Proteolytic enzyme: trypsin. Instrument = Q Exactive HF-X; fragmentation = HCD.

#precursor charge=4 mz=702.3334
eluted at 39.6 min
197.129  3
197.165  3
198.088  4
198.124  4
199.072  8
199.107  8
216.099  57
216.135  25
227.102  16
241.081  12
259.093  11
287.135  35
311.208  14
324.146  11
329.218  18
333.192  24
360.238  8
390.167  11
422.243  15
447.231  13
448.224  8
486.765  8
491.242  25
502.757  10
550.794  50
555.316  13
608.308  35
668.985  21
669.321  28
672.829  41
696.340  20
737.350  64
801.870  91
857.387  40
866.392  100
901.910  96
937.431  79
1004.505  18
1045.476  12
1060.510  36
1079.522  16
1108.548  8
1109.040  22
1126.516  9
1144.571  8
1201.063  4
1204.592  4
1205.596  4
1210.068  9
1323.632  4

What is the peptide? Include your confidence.
SKLPEYSQAAEEEEDQETPSRNLR
ID confidence: 99%
Close rivals: none found

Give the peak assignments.
int(SQ-H2O)	198.088
b2-H2O+	198.124
b2-NH3+	199.107
int(SQ)	216.099
b2+	216.135
int(PE)	227.102
int(EE-H2O)	241.081
int(EE)	259.093
int(SQA)	287.135
b3-H2O+	311.208
b3+	329.218
int(PEY)	390.167
y7++	422.243
y8++	486.765
b9++	502.757
y9++	550.794
b5+	555.316
y10++	608.308
y11++	672.829
y12++	737.350
y13++	801.870
y14-H2O++	857.387
y14++	866.392
y15++	901.910
y16++	937.431
b9+	1004.505
y19++	1126.516
b11+	1204.592
b11+ M+1	1205.596

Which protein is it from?
MKIAA0670 protein (Acin1, Q80TU6), residues 176 to 199.

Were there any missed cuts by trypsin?
Count: 2. Location: after K2 and R21.

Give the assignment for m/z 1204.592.
m/z 1204.592 = b11+; the first 11 residues (SKLPEYSQAAE), charge 1+.